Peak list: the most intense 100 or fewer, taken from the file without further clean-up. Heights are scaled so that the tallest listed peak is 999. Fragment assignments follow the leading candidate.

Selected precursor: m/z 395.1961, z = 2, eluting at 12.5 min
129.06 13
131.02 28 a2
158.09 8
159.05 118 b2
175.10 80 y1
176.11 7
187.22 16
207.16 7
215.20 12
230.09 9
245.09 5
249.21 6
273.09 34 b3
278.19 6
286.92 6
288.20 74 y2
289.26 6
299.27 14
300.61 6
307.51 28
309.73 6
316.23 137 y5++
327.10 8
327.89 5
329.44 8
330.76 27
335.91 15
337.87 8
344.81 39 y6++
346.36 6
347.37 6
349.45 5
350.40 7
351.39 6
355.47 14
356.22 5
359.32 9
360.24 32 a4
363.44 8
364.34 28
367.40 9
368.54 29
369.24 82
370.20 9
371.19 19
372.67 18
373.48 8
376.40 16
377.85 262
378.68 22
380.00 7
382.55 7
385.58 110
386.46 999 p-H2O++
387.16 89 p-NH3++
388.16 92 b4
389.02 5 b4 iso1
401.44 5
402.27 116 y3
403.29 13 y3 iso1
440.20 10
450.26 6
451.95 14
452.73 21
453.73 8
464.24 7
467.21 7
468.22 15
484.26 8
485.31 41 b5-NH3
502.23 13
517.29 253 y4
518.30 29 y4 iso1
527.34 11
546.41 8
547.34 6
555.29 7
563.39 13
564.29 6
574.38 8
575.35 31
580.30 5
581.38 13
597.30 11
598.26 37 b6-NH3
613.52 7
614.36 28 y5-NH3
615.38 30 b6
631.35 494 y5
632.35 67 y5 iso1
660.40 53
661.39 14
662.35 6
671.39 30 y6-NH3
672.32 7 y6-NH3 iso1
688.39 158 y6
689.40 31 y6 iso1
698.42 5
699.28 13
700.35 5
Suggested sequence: TGNDNLR
Match probability: 99%
Modifications: none; Monoisotopic mass: 788.3777 Da; Error: -0.0 ppm; Share of listed intensity explained: 71%; From protein: Radical SAM superfamily enzyme, MoaA/NifB/PqqE/SkfB family (SAMN02745229_00453, A0A1M5T0C9); Location: 474-480; Observed mass: 788.378 Da

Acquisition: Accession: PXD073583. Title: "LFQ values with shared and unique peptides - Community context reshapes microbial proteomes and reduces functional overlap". Sample details: medium: YCFA medium. Protease: trypsin. Precursor fragmentation: CID. Low-resolution MS/MS; allow 0.5 m/z on fragment masses.